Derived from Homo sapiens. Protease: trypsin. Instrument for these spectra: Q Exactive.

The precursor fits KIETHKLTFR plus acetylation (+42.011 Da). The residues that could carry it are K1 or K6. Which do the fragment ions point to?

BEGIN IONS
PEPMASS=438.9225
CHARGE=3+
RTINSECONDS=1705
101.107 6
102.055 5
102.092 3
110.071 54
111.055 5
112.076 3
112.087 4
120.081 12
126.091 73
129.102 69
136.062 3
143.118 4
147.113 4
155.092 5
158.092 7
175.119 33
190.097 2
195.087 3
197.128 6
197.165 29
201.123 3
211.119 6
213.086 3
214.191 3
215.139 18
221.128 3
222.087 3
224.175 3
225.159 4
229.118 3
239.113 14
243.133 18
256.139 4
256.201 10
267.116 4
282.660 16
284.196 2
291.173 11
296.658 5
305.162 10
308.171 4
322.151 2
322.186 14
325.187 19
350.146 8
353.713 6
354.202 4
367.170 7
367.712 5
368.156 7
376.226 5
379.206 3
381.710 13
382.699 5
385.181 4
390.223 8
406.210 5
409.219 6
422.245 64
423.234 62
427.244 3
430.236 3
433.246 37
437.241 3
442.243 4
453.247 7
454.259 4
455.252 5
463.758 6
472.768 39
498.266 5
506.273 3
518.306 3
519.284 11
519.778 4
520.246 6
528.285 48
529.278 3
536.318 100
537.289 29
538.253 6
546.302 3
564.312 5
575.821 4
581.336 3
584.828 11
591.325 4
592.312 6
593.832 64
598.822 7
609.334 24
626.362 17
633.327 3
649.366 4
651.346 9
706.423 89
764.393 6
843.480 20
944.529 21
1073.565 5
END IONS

The ions y6++ at 422.245, y9++ at 593.832 and y5 at 706.423 fit K6 and not K1. Answer: K6 (KIETHK(+42.01)LTFR).

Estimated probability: 90%
Explained peaks:
y4 536.318
y5 706.423
immonium K(ac)-NH3 126.091
y6++ 422.245
y9++ 593.832
y3 423.234
immonium H 110.071
y8-H2O++ 528.285
y7++ 472.768
precursor-NH3+++ 433.246
y1 175.119
y8++ 537.289
b5 609.334
y7 944.529
y6 843.480
internal LT 215.139
internal IE 243.133
internal TH 239.113
y2 322.186
b6-NH3++ 381.710
immonium F 120.081
y9-H2O++ 584.828
internal K(+42.01)L-CO 256.201
y2-NH3 305.162
b6++ 390.223
internal ETH-H2O 350.146
y1-NH3 158.092
internal ETH 368.156
y5++ 353.713
internal TH-CO 211.119
b5-NH3 592.312
internal THK(+42.01) 409.219
y7-H2O++ 463.758
internal LT-H2O 197.128
a1 101.107
b4-NH3 455.252
y8 1073.565
immonium E 102.055
y3-NH3 406.210
b5-NH3++ 296.658
immonium K(ac) 143.118
b2-NH3 225.159
internal HK(+42.01) 308.171
b5-H2O 591.325
immonium R-NH3 112.087
b3-NH3 354.202
a5 581.336
y4-H2O 518.306
b2-H2O 224.175
a2 214.191
internal K(+42.01)L 284.196